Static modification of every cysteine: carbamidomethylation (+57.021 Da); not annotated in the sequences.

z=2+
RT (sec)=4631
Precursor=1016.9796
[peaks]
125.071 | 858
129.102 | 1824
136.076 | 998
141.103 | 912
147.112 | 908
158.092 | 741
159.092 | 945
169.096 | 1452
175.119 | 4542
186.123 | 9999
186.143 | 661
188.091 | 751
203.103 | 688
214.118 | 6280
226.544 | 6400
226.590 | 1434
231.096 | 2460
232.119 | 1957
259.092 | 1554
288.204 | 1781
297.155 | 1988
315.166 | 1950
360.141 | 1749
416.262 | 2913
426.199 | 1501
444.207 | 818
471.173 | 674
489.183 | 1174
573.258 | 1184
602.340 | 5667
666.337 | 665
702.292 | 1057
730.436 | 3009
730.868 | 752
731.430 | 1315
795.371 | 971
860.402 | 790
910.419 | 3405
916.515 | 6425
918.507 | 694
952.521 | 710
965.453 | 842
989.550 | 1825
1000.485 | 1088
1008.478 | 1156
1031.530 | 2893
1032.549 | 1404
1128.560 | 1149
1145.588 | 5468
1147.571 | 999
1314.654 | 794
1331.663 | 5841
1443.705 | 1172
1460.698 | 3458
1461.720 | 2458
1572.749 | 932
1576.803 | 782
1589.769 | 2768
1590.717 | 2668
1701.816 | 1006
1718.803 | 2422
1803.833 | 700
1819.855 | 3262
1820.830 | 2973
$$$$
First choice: NVTEEEWNDWKWQLR
Estimated confidence: confident, 99%
Not ruled out: n/a
Formula: C92H129N25O28 | Precursor mass error: +0.4 ppm | Intensity explained: 71% | Bond coverage: 13 of 14 | Protein's organism: Fervidobacterium pennivorans | Measured neutral mass: 2031.945 Da
Assignments:
- 158.092: y1-NH3
- 159.092: imm W
- 175.119: y1
- 186.123: a2
- 203.103: internal TE-CO
- 214.118: b2
- 231.096: internal TE
- 259.092: internal EE
- 288.204: y2
- 297.155: b3-H2O
- 315.166: b3
- 360.141: internal TEE
- 416.262: y3
- 426.199: b4-H2O
- 444.207: b4
- 489.183: internal TEEE
- 573.258: b5
- 602.340: y4
- 666.337: y9++
- 702.292: b6
- 730.436: y5
- 730.868: y10++
- 795.371: y11++
- 910.419: y13++
- 916.515: y6
- 1008.478: parent-NH3++
- 1031.530: y7
- 1128.560: y8-NH3
- 1145.588: y8
- 1314.654: y9-NH3
- 1331.663: y9
- 1443.705: y10-NH3
- 1460.698: y10
- 1572.749: y11-NH3
- 1589.769: y11
- 1718.803: y12
- 1819.855: y13

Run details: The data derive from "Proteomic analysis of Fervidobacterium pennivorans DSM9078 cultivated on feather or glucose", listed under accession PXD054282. Source species: Fervidobacterium pennivorans DSM 9078. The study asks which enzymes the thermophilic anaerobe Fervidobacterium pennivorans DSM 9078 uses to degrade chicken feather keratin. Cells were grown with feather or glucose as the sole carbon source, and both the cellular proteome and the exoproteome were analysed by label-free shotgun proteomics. Experimental condition: strain: DSM 9078; genome: CP003260. The proteins underwent trypsin digestion. Recorded on Orbitrap Exploris 480.